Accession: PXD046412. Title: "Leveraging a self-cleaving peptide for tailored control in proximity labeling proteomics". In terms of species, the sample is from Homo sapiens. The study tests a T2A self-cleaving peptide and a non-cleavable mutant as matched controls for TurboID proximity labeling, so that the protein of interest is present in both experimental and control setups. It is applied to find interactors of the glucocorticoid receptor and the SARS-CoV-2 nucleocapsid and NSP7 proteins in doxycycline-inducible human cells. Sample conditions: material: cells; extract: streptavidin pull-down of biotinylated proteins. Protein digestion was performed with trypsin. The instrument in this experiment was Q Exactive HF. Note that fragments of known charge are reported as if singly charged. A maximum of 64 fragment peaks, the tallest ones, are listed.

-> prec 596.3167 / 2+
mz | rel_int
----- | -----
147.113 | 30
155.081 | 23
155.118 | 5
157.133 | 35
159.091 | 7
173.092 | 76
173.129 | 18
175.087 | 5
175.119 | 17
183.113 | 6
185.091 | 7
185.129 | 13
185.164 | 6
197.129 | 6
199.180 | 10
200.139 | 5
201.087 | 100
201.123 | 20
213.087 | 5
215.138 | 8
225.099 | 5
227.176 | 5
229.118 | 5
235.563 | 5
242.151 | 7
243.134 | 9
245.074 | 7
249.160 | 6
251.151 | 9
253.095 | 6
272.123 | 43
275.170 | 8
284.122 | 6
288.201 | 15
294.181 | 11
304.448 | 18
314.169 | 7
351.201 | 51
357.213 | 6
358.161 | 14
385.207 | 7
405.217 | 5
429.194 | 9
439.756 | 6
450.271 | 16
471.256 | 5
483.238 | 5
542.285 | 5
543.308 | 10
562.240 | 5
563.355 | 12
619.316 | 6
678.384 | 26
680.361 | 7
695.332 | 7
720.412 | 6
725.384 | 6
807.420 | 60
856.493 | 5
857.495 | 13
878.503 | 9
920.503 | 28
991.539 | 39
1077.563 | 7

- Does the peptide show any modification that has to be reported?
  No modifications to list.

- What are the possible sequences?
  * AEALEDLVGFK, probability 99%

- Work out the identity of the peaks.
  y1 147.113
int(AL-CO) 157.133
a2 173.092
int(AL) 185.129
b2 201.087
int(DL-CO) 201.123
int(LE-CO) 215.138
int(DL) 229.118
int(LE) 243.134
int(ED) 245.074
b3 272.123
y2 294.181
int(EAL) 314.169
y3 351.201
a4 357.213
int(LED) 358.161
b4 385.207
int(ALED) 429.194
y4 450.271
y5 563.355
y6 678.384
y7 807.420
y8 920.503
y9 991.539

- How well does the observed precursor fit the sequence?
  The m/z calculates to 596.3164, so the error is +0.5 ppm.

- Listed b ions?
  b2, b3 and b4.